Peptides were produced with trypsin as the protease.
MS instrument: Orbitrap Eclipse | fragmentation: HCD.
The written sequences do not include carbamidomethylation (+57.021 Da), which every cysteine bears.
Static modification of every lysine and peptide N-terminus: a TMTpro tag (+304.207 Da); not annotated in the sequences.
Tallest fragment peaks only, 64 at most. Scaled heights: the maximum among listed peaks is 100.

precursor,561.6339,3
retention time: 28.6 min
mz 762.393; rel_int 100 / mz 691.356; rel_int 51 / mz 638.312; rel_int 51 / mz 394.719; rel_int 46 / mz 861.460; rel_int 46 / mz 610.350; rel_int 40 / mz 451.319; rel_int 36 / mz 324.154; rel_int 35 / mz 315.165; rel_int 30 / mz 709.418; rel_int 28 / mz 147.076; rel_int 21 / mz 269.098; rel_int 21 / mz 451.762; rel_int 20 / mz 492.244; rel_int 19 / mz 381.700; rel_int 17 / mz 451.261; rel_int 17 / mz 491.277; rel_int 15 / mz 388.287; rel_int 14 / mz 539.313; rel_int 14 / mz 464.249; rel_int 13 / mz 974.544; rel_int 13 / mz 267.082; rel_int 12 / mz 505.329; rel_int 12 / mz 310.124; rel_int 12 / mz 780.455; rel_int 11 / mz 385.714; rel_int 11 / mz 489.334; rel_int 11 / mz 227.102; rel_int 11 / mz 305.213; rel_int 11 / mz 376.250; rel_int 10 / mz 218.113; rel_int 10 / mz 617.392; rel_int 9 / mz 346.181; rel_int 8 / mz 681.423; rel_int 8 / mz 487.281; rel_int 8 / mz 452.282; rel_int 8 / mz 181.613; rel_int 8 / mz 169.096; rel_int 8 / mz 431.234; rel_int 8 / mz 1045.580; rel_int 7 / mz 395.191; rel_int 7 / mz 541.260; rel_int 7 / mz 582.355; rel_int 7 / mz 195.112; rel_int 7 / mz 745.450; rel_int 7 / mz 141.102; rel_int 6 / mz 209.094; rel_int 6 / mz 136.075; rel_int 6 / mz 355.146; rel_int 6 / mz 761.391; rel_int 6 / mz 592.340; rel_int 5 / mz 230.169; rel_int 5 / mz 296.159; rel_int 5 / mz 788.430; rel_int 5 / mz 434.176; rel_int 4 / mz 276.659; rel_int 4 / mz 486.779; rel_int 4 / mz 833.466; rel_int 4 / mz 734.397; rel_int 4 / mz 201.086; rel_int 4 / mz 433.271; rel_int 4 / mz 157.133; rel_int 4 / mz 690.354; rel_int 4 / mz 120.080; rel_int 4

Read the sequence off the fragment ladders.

With a charge of 3+, the precursor at m/z 561.6339 amounts to 1681.880 Da as a neutral molecule.

Starting from water plus a proton (19.018), the y series reads from the C-terminus:
y1 147.076: +128.058 = Q
y2 218.113: +71.037 = A
y3 315.165: +97.052 = P
y5 541.260: +226.095 = a gap that may be E + P (this step gives no order)
y6 638.312: +97.052 = P
What is left from the last y ion to MH+: 1044.58 = an unassigned stretch

We read the b series from the N-terminus, starting from a proton (1.007):
b1 376.250: +375.243 = A with the terminal +304.21
b2 491.277: +115.027 = D
b4 691.356: +200.079 = a gap that may be A + E (this step gives no order)
b5 762.393: +71.037 = A
b6 861.460: +99.067 = V
b7 974.544: +113.084 = L/I
b8 1045.580: +71.036 = A

Sequence with mass gaps: AD[200.079]AVLAP[226.095]PAQ. L is written for L/I.

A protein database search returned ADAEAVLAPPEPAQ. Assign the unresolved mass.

Gap 200.079 -> AE (200.080)
Gap 226.095 -> PE (226.095)
The peptide's calculated mass is 1681.885 Da.

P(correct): 0.99
Annotation: 147.08 [y1], 201.09 [y2-NH3], 218.11 [y2], 305.21 [tag ion], 315.17 [y3], 324.15 [int(PPE)], 376.25 [b1], 395.19 [int(APPE)], 491.28 [b2], 492.24 [int(PPEPA)], 541.26 [y5], 638.31 [y6], 691.36 [b4], 734.40 [a5], 762.39 [b5], 833.47 [a6], 861.46 [b6], 974.54 [b7], 1045.58 [b8]